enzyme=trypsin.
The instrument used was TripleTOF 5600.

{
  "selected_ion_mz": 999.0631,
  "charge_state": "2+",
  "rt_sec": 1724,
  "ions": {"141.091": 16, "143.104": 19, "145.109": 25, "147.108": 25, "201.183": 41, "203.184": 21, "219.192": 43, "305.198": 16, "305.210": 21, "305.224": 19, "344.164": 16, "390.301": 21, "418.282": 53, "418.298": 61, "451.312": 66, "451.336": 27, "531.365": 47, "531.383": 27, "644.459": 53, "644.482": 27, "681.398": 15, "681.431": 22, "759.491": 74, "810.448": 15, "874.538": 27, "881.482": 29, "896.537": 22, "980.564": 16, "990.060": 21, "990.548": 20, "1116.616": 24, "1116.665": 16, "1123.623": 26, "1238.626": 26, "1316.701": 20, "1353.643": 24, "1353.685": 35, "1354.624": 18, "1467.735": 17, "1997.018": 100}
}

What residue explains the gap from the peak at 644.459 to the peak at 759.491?
The interval measures 115.032 and matches asparagine (N) with deamidation, residue mass 115.027.

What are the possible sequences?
{"(itraq8)-LLLN(deam)DLEAETEK(itraq8)": "high"}

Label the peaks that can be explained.
305.210 cleaved tag
390.301 a1
418.298 b1
451.312 y1
531.383 b2
644.459 b3
681.398 y3
759.491 b4
810.448 y4
881.482 y5
990.060 prec-H2O^2
990.548 prec-NH3^2
1116.665 b7
1123.623 y7
1238.626 y8
1316.701 b9
1353.685 y9

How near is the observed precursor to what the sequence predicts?
The calculated m/z equals 999.0668; accordingly, the error equals -3.7 ppm.

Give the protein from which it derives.
Synaptotagmin (Ahy_A02g005277, A0A445E687), residues 348 to 359; the same sequence is also encoded elsewhere (other genes: 1).